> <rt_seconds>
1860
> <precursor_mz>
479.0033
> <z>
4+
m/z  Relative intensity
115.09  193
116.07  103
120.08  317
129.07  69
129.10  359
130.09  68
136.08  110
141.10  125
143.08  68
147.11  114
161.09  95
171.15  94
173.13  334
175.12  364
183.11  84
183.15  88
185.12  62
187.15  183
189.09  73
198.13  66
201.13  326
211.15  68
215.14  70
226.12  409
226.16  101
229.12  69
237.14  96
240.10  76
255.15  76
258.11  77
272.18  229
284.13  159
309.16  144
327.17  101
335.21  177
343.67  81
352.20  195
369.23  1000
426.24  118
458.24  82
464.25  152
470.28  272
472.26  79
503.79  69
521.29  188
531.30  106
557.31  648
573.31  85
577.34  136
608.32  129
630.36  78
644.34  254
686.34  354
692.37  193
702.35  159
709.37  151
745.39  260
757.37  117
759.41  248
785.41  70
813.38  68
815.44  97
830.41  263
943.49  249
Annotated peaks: 175.12 -> y1, 272.18 -> y2, 369.23 -> y3, 185.12 -> y3²⁺, 470.28 -> y4, 557.31 -> y5, 644.34 -> y6, 745.39 -> y7, 211.15 -> b2, 815.44 -> b7, 943.49 -> b8, 472.26 -> b8²⁺, 255.15 -> y2-NH3, 352.20 -> y3-NH3, 183.15 -> a2, 309.16 -> int(PQT-H2O), 327.17 -> int(PQT), 573.31 -> int(PKEAF), 702.35 -> int(PKEAFE), 120.08 -> immonium F
Top hit: IPKEAFEQPQTSSTPPR
P(correct): 99%
Molecular formula: C84H133N23O28
Calculated mass: 1911.9690 Da
Mass error: +7.9 ppm
Source protein: Dual specificity mitogen-activated protein kinase kinase 6 (MAP2K6, P52564)
Position in protein: 15-31
Species: Homo sapiens
Measured neutral mass: 1911.984 Da
Stretches of unproven order: I1-P2, K3-E7, P9-Q10

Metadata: This one is from Homo sapiens. The protease here was trypsin. How were the ions fragmented? By HCD.